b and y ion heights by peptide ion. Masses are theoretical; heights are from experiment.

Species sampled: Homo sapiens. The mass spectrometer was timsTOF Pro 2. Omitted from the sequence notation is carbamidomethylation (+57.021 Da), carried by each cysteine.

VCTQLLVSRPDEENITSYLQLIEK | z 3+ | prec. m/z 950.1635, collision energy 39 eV
1579.8214(0.39) y13; 1375.2075(0.49) y23(2+); 1321.7362(0.21) y11;
1295.1921(0.33) y22(2+); 1287.1676(0.21) b22(2+); 1244.6683(0.24) y21(2+);
1207.6932(0.34) y10; 1180.6390(0.66) y20(2+); 1174.0836(0.40) b20(2+);
1124.0970(0.76) y19(2+); 1110.0543(0.36) b19(2+); 1094.6093(0.36) y9;
1067.5549(0.35) y18(2+); 1057.5823(0.32) b9; 1053.5122(0.39) b18(2+);
1018.0208(1.00) y17(2+); 993.5615(0.49) y8; 974.5048(0.60) y16(2+);
971.9806(0.43) b17(2+); 928.4645(0.44) b16(2+); 906.5295(0.27) y7;
901.4811(0.16) b8; 896.4542(0.36) y15(2+); 877.9407(0.58) b15(2+);
821.3987(0.30) b14(2+); 814.4492(0.14) b7; 743.4662(0.41) y6;
715.3807(0.65) b6; 699.8560(0.50) b12(2+); 661.3718(0.64) y11(2+);
635.3347(0.71) b11(2+); 630.3821(0.36) y5; 604.3503(1.00) y10(2+);
602.2966(0.47) b5; 529.2948(0.50) b9(2+); 502.3235(0.42) y4;
489.2126(0.40) b4; 389.2395(0.62) y3; 361.1540(0.70) b3;
276.1554(0.53) y2; 260.1064(0.52) b2

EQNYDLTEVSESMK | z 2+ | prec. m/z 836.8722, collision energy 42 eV
1415.6359(0.19) y12; 1138.5297(0.74) y10; 1023.5027(0.47) y9;
993.4160(0.41) b8; 910.4186(0.78) y8; 809.3710(0.27) y7;
680.3284(1.00) y6; 650.2416(0.43) b5; 581.2599(0.61) y5;
494.2279(0.36) y4; 372.1514(0.43) b3; 365.1853(0.81) y3;
258.1085(0.96) b2

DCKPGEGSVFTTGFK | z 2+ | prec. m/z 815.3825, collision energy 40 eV
1226.6052(0.53) y12; 1178.5146(0.40) b11; 1129.5524(0.69) y11;
1072.5310(0.55) y10; 943.4883(0.84) y9; 930.3986(0.62) b9;
799.4349(0.52) y7; 744.2981(0.61) b7; 700.3665(0.61) y6;
687.2767(0.97) b6; 501.2126(0.59) b4; 452.2504(0.43) y4;
351.2027(1.00) y3; 276.0649(0.66) b2

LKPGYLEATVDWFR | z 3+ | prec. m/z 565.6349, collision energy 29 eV
1356.6583(0.03) y11; 1299.6368(0.08) y10; 1187.6306(0.02) b11;
1136.5735(0.03) y9; 1072.6038(0.04) b10; 1023.4894(0.12) y8;
973.5353(0.06) b9; 894.4468(0.37) y7; 872.4876(0.17) b8;
823.4097(0.33) y6; 801.4505(0.12) b7; 791.4066(0.05) y13(2+);
727.3591(0.08) y12(2+); 722.3621(0.49) y5; 687.3586(0.03) b12(2+);
672.4079(0.13) b6; 650.3220(0.03) y10(2+); 623.2936(1.00) y4;
594.3190(0.06) b11(2+); 559.3239(0.08) b5; 508.2667(0.57) y3;
436.7475(0.08) b8(2+); 412.2085(0.06) y6(2+); 401.2289(0.03) b7(2+);
396.2605(0.07) b4; 336.7076(0.07) b6(2+); 322.1874(0.05) y2;
312.1505(0.06) y4(2+); 280.1656(0.05) b5(2+); 242.1863(0.05) b2

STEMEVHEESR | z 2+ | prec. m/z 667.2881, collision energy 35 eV
1145.4891(0.42) y9; 1072.4252(0.26) b9; 1016.4466(0.57) y8;
885.4061(0.62) y7; 814.3400(0.64) b7; 756.3635(0.68) y6;
657.2951(0.56) y5; 578.2126(0.90) b5; 520.2361(0.72) y4;
449.1701(0.69) b4; 391.1936(1.00) y3

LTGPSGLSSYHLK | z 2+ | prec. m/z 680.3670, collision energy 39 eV
1246.6426(0.54) y12; 1213.6212(0.54) b12; 1100.5371(0.52) b11;
1088.5735(0.51) y10; 991.5207(0.97) y9; 904.4887(0.79) y8;
847.4672(0.92) y7; 734.3832(0.57) y6; 647.3511(0.69) y5;
560.3191(1.00) y4; 456.2453(0.48) b5; 260.1969(0.08) y2

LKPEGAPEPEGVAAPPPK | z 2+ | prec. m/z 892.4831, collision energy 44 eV
1542.7799(0.56) y16; 1443.7478(0.34) b15; 1188.6260(0.23) y12;
1105.5524(0.36) b11; 1048.5310(0.42) b10; 962.5306(0.48) y10;
822.4356(0.32) b8; 736.4352(0.46) y8; 693.3930(0.15) b7;
596.3402(0.15) b6; 580.3453(0.27) y6; 438.2711(1.00) y4;
341.2183(0.14) y3; 242.1863(0.38) b2

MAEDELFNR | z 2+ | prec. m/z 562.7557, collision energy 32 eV
993.4636(0.69) y8; 922.4265(1.00) y7; 836.3495(0.21) b7;
793.3839(0.80) y6; 678.3569(0.32) y5; 576.1970(0.10) b5;
549.3143(0.43) y4; 447.1544(0.19) b4; 436.2303(0.39) y3;
289.1619(0.19) y2

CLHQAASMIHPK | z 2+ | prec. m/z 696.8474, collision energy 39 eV
1012.4703(0.33) b9; 982.5139(0.40) y9; 899.3862(1.00) b8;
854.4553(0.86) y8; 783.4182(0.23) y7; 768.3458(0.28) b7;
712.3810(0.79) y6; 681.3137(0.57) b6; 610.2766(0.68) b5;
539.2395(0.26) b4; 411.1809(0.57) b3

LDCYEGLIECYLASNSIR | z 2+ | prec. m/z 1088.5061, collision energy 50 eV
1529.6650(0.39) b12; 1495.7573(0.31) y13; 1438.7358(0.05) y12;
1416.5811(0.19) b11; 1325.6519(0.33) y11; 1253.5177(0.49) b10;
1212.5677(0.59) y10; 1093.4871(0.24) b9; 1083.5251(0.26) y9;
964.4445(0.42) b8; 923.4945(0.30) y8; 851.3604(0.78) b7;
760.4312(0.39) y7; 738.2763(1.00) b6; 681.2549(0.79) b5;
647.3471(0.87) y6; 576.3100(0.51) y5; 552.2123(0.51) b4;
489.2780(0.72) y4; 389.1489(0.44) b3; 375.2350(0.48) y3;
288.2030(0.57) y2

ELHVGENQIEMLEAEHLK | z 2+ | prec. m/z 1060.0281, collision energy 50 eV
1593.7577(0.33) b14; 1099.5452(0.27) y9; 907.4268(0.40) b8;
839.4622(1.00) y7; 779.3682(0.34) b7; 726.3781(0.60) y6;
665.3253(0.26) b6; 597.3355(0.12) y5; 536.2827(0.43) b5;
479.2613(0.64) b4; 397.2558(0.73) y3; 380.1928(0.68) b3

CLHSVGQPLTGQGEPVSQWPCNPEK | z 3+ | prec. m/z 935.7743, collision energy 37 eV
1341.6256(0.30) y11; 1335.6473(0.56) b13; 1150.5674(0.48) b11;
1145.5044(0.05) y9; 1093.5459(0.39) b10; 1076.5100(0.39) y19(2+);
1058.4724(0.53) y8; 1031.4941(0.58) b19(2+); 1012.4807(0.60) y18(2+);
992.4982(0.31) b9; 963.9543(0.54) y17(2+); 938.4545(0.53) b18(2+);
930.4138(0.26) y7; 907.4124(0.87) y16(2+); 879.4141(0.23) b8;
874.4252(0.55) b17(2+); 856.8885(0.59) y15(2+); 830.9092(0.11) b16(2+);
782.3614(0.48) b7; 781.3750(0.41) b15(2+); 764.3484(0.48) y13(2+);
744.3345(0.33) y6; 735.8377(0.63) y12(2+); 732.8486(0.55) b14(2+);
671.3165(1.00) y11(2+); 668.3273(0.83) b13(2+); 639.8166(0.31) b12(2+);
597.2814(0.50) b5; 547.2766(0.64) b10(2+); 487.2511(0.36) y4;
440.2107(0.41) b8(2+)

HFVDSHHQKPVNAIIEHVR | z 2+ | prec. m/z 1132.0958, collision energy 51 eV
1147.6582(0.44) y10; 1116.5333(0.54) b9; 988.4384(0.50) b8;
860.3798(0.33) b7; 723.3209(1.00) b6; 653.3729(0.52) y5;
499.2299(0.45) b4; 384.2030(0.33) b3; 285.1346(0.99) b2